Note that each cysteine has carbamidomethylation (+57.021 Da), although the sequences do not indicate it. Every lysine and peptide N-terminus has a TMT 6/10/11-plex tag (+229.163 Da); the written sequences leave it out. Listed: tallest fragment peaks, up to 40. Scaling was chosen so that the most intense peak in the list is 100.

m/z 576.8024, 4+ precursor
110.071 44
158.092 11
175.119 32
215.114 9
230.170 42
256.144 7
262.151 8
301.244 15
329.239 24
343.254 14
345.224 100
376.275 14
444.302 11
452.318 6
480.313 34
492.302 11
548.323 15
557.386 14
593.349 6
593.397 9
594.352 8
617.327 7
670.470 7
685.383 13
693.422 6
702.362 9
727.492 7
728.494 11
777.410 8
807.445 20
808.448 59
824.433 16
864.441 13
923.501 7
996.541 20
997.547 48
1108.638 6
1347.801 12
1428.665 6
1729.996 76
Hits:
* LHIPWGDNSNQQHGDK (90%)
Calculated mass: 2303.1813 Da | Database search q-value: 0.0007 | Species: Homo sapiens | Measured neutral mass: 2303.180 Da | Residues whose order the peaks leave open: P4-W5, G6-Q12, G14-D15
Fragment ions: imm(H) (110.071), tag ion (230.170), b1 (343.254), y1 (376.275), a2 (452.318), b2 (480.313), y3 (548.323), b3 (593.397), y4 (685.383), y11 (1428.665)

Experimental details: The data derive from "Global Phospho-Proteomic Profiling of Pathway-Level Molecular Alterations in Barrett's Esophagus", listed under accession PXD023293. Derived from Homo sapiens. Sample conditions: material: esophageal biopsy; multiplexed: Barrett's esophagus, paired adjacent normal and non-Barrett's control biopsies. The proteins were cleaved with trypsin. Which instrument? Q Exactive HF-X. These are deconvoluted peaks, so an ion of higher charge, the precursor included, can appear at its 1+ m/z.